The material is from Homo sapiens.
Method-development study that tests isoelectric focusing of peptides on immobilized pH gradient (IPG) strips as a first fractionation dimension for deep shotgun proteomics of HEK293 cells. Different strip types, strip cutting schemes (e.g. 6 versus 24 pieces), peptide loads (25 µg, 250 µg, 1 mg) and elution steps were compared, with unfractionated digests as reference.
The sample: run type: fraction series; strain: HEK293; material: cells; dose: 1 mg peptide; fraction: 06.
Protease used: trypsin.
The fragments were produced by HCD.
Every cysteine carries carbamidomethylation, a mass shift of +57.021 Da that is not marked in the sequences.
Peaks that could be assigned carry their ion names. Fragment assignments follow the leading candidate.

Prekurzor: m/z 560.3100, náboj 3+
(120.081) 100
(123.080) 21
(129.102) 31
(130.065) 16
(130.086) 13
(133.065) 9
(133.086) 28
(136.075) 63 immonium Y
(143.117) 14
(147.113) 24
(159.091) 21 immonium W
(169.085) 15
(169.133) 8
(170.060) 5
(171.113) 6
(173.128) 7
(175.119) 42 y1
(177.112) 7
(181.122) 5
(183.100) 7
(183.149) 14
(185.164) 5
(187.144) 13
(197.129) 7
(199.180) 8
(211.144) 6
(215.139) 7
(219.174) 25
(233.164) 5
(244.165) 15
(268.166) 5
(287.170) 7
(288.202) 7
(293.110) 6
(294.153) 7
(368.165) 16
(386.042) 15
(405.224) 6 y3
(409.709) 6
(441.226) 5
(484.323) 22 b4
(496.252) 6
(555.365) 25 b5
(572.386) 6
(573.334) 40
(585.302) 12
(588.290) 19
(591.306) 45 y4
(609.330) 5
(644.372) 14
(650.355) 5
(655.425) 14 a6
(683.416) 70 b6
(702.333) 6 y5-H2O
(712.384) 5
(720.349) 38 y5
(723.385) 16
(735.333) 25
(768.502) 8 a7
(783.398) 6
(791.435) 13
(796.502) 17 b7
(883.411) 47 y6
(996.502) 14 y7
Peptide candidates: {"RLTLAQIYEWMVR": "90%"}
Modifications: none
Formula: C77H123N21O19S
Theoretical neutral mass: 1677.9025 Da
Protein match: Forkhead box protein O4 (FOXO4, P98177)
Observed mass: 1677.908 Da
Order taken from the database: R1-L4, M11-V12